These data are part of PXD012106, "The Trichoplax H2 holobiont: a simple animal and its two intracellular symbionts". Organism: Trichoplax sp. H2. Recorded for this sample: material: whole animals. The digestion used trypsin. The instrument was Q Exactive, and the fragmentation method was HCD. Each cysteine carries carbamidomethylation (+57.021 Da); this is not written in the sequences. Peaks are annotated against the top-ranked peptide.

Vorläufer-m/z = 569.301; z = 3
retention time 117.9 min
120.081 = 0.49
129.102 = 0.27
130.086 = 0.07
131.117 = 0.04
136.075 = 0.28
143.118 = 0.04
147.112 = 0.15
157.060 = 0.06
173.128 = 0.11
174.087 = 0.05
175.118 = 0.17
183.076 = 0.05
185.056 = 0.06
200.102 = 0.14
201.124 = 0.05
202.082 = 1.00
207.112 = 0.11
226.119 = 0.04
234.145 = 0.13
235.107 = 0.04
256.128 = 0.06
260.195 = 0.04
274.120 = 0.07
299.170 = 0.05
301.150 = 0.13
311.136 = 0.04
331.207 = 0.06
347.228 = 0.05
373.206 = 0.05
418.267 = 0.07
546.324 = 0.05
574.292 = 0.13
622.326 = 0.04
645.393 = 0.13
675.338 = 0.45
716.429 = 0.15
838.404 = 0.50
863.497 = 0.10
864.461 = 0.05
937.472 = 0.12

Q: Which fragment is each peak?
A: 120.081 is immonium F; 129.102 is y1-H2O; 130.086 is y1-NH3; 147.112 is y1; 183.076 is b2-NH3; 200.102 is b2; 201.124 is y4-NH3(2+); 234.145 is y2; 299.170 is internal-AVQ; 347.228 is y3; 418.267 is y4; 546.324 is y5; 645.393 is y6; 716.429 is y7; 863.497 is y8

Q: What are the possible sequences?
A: AQNKDQASFAVQALSK (99%)

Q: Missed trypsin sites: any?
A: 1 in total, after K4.

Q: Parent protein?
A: Myosin motor domain-containing protein (TRIADDRAFT_51158, B3SCL6, Trichoplax adhaerens), residues 407 to 422.